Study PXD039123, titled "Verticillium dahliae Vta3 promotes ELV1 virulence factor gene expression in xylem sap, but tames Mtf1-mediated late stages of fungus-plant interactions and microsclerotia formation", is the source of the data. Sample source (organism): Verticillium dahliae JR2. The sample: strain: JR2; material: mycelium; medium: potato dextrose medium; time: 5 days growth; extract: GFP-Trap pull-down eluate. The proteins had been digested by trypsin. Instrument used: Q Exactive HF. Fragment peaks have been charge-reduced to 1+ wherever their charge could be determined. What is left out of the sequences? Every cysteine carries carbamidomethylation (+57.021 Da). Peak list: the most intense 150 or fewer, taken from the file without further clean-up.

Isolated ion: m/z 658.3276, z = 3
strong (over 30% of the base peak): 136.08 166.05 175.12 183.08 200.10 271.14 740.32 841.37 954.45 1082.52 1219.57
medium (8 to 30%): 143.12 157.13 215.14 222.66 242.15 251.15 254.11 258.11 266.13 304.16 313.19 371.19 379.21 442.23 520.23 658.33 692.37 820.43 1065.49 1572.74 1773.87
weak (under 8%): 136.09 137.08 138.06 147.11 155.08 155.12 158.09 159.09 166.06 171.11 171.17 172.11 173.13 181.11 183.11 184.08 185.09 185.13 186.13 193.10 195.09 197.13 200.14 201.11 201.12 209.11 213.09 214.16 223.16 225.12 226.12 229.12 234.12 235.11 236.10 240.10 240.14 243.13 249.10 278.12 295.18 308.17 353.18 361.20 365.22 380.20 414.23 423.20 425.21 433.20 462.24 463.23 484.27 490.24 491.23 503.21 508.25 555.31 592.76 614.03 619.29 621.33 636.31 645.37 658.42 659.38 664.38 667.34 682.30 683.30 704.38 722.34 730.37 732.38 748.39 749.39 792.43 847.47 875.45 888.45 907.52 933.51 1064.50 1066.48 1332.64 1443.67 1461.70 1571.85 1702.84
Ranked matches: {"AQALQELHQLTGYSEER": 0.99}
Modifications: none | Molecular formula: C84H133N25O30 | Theoretical neutral mass: 1971.9650 Da | Error: -2.0 ppm | Matched intensity: 76% | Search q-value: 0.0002 | Residues the ladder does not order: A1-Q2, L4-Q5
Fragment annotation:
  136.08 Imm-Y
  137.08 Imm-Y+i
  157.13 AL-CO internal
  158.09 y(1)-NH3
  172.11 a(2)
  175.12 y(1)
  183.08 b(2)-NH3
  184.08 b(2)-NH3+i
  185.13 AL internal
  197.13 LT-H2O internal
  200.10 b(2)
  201.11 b(2)+i
  214.16 LQ-CO internal
  215.14 LT internal
  223.16 LH-CO internal
  225.12 EL-H2O internal
  240.10 QE-H2O internal
  242.15 LQ internal
  243.13 EL internal
  251.15 LH internal
  254.11 b(3)-NH3
  258.11 QE internal
  266.13 HQ internal
  271.14 b(3)
  304.16 y(2)
  313.19 QAL internal
  353.18 LQE-H2O internal
  371.19 LQE internal
  379.21 LHQ internal
  433.20 y(3)
  442.23 ALQE internal
  503.21 y(4)-NH3
  508.25 QELH internal
  520.23 y(4)
  658.33 precursor(3+)
  683.30 y(5)
  722.34 y(12)-H2O(2+)
  740.32 y(6)
  841.37 y(7)
  954.45 y(8)
  1064.50 y(9)-H2O
  1065.49 y(9)-NH3
  1082.52 y(9)
  1219.57 y(10)
  1332.64 y(11)
  1443.67 y(12)-H2O
  1461.70 y(12)
  1572.74 y(13)-NH3
  1702.84 y(14)
  1773.87 y(15)